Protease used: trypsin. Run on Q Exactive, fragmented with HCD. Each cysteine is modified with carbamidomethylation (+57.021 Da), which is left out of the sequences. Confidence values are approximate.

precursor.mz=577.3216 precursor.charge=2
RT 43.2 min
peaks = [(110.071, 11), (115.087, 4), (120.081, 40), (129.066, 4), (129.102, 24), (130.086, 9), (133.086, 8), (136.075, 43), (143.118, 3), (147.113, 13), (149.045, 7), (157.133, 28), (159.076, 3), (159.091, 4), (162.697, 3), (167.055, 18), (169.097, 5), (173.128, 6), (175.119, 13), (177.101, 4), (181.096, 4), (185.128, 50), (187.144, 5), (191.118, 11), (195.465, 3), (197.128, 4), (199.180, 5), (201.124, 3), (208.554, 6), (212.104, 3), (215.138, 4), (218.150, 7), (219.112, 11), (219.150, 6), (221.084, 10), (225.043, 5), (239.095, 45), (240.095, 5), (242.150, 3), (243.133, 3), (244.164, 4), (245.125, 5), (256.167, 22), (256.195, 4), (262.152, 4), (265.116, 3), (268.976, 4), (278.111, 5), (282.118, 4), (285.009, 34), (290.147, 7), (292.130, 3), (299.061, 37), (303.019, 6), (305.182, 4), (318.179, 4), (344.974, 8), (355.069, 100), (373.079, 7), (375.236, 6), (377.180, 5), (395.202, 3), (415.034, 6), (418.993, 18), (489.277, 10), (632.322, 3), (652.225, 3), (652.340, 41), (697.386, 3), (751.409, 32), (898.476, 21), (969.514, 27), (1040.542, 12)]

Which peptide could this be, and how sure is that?
LAAFVYNLSR, very strong, 99%

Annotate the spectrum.
120.081 (F immonium) | 136.075 (Y immonium) | 157.133 (a2) | 175.119 (y1) | 185.128 (b2) | 245.125 (y2-NH3) | 256.167 (b3) | 262.152 (y2) | 290.147 (internal-AAF) | 318.179 (internal-AFV) | 375.236 (y3) | 377.180 (internal-VYN) | 489.277 (y4) | 652.340 (y5) | 751.409 (y6) | 898.476 (y7) | 969.514 (y8) | 1040.542 (y9)